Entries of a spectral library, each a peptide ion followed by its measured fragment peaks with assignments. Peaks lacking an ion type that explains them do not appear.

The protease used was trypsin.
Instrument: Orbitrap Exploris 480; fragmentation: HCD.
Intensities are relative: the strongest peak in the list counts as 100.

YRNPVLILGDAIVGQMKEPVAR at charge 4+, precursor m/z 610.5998
136.076 19 Imm-Y
244.093 19 GDA internal
434.215 32 b3
442.279 18 y4
557.810 30 y10++
630.341 39 b5
649.868 21 y12++
699.416 17 y6
735.893 100 y14++
743.427 93 b6
792.440 60 y15++
830.462 19 y7
856.511 45 b7
1015.535 50 y9
1114.602 40 y10
Assignment confidence: very strong

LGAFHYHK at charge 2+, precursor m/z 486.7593
101.108 8 Imm-K
110.072 24 Imm-H
120.081 29 Imm-F
129.103 55 y1-H2O
130.087 36 y1-NH3
143.118 14 a2
147.114 48 y1
171.114 61 b2
242.151 30 b3
266.163 21 y2-H2O
284.174 34 y2
285.136 7 FH internal
292.653 10 y4++
301.131 26 HY internal
366.188 17 y5++
401.706 27 y6++
413.196 13 GAFH internal
429.230 9 y3-H2O
430.216 90 y7++
447.238 35 y3
477.754 23 prec-H2O++
498.287 13 a5
519.241 8 AFHY internal
526.279 14 b5
566.285 13 y4-H2O
584.297 45 y4
661.352 8 a6
689.342 22 b6
802.404 31 y6
859.425 100 y7
Assignment confidence: very strong